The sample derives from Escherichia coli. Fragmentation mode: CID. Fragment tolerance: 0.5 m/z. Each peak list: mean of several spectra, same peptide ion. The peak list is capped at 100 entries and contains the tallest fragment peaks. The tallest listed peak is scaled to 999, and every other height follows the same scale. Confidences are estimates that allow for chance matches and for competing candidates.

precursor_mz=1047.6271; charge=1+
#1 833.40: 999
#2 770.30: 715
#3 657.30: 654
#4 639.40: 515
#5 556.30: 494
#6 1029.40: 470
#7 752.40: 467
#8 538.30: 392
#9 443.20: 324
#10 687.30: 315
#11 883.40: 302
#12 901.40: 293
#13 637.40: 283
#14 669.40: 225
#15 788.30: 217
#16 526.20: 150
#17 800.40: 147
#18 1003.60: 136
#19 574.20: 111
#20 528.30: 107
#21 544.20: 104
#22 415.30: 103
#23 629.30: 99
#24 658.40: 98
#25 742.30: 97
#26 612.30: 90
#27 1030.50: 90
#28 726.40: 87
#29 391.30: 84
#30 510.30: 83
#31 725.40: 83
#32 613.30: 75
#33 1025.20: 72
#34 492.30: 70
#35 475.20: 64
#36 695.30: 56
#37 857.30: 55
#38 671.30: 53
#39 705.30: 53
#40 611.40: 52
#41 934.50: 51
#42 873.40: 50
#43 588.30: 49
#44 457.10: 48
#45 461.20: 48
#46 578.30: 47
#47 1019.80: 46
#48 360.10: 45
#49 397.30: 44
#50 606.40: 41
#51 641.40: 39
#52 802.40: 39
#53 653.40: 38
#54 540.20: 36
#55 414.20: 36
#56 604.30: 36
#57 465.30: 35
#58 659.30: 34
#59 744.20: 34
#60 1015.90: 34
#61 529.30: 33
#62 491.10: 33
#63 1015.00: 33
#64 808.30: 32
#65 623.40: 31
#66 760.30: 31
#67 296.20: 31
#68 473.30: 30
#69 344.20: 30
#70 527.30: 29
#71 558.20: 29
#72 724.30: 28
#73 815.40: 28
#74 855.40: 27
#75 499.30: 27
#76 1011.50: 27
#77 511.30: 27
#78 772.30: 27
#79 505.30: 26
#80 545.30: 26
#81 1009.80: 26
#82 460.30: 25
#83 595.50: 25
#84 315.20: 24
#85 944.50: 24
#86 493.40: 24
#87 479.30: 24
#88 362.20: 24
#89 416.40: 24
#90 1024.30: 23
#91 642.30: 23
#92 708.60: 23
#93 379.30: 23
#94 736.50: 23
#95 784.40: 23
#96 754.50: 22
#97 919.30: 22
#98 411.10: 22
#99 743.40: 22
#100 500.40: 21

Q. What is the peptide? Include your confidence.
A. {"ITPVVFIMK": 0.99}

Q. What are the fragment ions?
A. 391.30 -> y3, 510.30 -> b5, 511.30 -> b5 iso1, 538.30 -> y4, 629.30 -> a6, 637.40 -> y5, 639.40 -> b6-H2O, 657.30 -> b6, 658.40 -> b6 iso1, 742.30 -> a7, 752.40 -> b7-H2O, 770.30 -> b7, 833.40 -> y7, 883.40 -> b8-H2O, 901.40 -> b8, 1029.40 -> precursor-H2O